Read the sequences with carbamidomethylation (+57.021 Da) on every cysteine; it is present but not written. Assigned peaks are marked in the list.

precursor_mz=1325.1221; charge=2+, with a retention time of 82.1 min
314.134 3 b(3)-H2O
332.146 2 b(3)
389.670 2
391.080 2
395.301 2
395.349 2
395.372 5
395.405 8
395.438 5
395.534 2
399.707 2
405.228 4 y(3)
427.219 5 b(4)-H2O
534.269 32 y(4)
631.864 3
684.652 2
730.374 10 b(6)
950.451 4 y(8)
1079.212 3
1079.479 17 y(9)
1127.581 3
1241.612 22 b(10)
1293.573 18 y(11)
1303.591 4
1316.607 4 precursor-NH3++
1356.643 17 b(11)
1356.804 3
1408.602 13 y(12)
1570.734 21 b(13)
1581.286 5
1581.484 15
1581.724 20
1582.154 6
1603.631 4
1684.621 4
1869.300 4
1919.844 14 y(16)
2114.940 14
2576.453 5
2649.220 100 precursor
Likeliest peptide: [+42.0106]-TSTIERPIWDDVDEAMVDEVMR [strong]
Mods: acetylation on the N-terminus
Calculated mass: 2648.2098 Da
Precursor error: +7.5 ppm
Backbone bonds with an ion: 8 of 21
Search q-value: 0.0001
Protein match: 26S protease regulatory subunit 6a, putative (G4M0R9)

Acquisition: The biological source of the sample is Schistosoma mansoni. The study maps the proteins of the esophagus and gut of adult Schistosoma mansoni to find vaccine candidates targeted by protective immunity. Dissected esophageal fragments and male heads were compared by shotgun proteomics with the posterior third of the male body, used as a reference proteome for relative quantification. Sample conditions: material: esophageal fragment; time: adult, 45 days after mouse infection. The sample was digested using trypsin.